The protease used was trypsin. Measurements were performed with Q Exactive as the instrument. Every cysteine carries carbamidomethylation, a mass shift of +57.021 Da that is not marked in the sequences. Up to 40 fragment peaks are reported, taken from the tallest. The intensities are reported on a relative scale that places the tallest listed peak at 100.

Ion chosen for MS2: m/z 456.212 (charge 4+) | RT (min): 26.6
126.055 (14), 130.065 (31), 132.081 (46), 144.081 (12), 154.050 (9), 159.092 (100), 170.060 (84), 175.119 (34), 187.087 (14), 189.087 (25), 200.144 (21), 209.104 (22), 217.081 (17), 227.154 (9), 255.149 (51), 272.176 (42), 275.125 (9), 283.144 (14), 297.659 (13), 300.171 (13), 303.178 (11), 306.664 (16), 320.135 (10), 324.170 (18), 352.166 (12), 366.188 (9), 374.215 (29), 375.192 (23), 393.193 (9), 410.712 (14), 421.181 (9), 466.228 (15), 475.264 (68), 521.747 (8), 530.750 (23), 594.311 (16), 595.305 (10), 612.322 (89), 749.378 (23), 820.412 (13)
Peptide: WLSEDNQEAHHTAQR (confidence 99%)
Modifications: none
Calculated monoisotopic mass: 1820.8190 Da
Intensity explained: 62%
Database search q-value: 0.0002
Measured neutral mass: 1820.819 Da
Ion assignments:
159.09 imm W
612.32 y5
475.26 y4
272.18 a2
175.12 y1
374.22 y3
189.09 int. SE-CO
375.19 y6++
530.75 y9-NH3++
749.38 y6
209.10 int. AH
217.08 int. SE
594.31 y5-H2O
306.66 y5++
466.23 y8-H2O++
410.71 y7++
820.41 y7
297.66 y5-H2O++
300.17 b2
303.18 y2
275.13 int. HH
366.19 y6-H2O++